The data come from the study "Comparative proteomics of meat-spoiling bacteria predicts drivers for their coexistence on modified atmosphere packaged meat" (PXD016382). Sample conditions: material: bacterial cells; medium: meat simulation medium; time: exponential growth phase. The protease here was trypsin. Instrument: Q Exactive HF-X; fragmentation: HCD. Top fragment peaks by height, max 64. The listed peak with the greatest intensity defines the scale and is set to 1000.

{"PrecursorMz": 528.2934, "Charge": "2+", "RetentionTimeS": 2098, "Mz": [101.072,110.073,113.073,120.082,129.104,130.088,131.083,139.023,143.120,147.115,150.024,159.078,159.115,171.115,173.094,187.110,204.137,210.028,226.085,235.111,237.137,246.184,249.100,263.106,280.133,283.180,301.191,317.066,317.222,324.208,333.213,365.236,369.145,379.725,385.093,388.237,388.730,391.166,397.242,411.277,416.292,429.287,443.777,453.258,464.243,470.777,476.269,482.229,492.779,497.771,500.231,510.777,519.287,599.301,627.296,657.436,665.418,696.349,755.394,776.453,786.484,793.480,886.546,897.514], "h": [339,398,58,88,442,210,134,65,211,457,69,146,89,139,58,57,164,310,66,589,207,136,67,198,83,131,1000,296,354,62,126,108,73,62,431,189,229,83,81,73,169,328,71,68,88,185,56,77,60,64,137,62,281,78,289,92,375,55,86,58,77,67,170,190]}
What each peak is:
imm. Q: 101.072
imm. H: 110.073
imm. F: 120.082
y1-H2O: 129.104
y1-NH3: 130.088
y1: 147.115
y2-NH3: 187.110
y2: 204.137
a2: 235.111
internal-HV: 237.137
b2: 263.106
y3-H2O: 283.180
y3: 301.191
y6++: 333.213
internal-HVK: 365.236
y7-NH3++: 388.730
b3: 391.166
y7++: 397.242
y4-H2O: 411.277
y4: 429.287
y8++: 470.777
p-H2O++: 519.287
a5: 599.301
b5: 627.296
y6: 665.418
b6: 755.394
y7-NH3: 776.453
y7: 793.480
Peptide call: DFQHVKPGK (99%)
Modified residues: none
Formula: C48H74N14O13
Calculated monoisotopic mass: 1054.5560 Da
Intensity explained: 60%
Neutral mass: 1054.572 Da
Order not fixed by the main ion series: H4-V5